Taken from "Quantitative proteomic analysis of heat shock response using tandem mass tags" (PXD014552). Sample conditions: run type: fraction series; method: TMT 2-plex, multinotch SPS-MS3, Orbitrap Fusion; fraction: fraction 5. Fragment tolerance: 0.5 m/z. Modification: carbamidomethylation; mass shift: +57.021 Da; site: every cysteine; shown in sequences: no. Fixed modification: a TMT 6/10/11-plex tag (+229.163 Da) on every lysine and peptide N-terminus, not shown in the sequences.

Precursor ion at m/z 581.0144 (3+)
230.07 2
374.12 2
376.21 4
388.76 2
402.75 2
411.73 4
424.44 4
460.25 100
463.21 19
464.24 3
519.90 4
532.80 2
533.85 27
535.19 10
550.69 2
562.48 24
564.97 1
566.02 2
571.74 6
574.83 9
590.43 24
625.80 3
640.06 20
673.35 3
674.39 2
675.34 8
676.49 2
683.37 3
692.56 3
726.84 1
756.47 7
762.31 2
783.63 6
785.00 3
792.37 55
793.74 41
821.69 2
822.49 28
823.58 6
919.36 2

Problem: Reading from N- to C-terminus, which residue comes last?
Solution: K (lysine).

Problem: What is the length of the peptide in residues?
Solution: 9 amino acid residues.

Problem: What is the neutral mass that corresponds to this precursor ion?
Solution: With 1.00728 as the proton mass, (m/z − 1.00728) × 3 = 1740.021 Da.

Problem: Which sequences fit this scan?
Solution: {"KGCDFLVSK": 0.99}

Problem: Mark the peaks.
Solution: 376.21 y1 | 463.21 y2 | 562.48 y3 | 675.34 y4 | 822.49 y5 | 411.73 y5++ | 919.36 b4 | 460.25 b4++ | 533.85 b5++ | 590.43 b6++ | 640.06 b7++ | 683.37 b8++ | 464.24 y2 M+1 | 676.49 y4 M+1 | 823.58 y5 M+1

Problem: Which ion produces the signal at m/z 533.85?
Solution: For m/z 533.85, the assignment is b5++: the first 5 residues (KGCDF), charge 2+.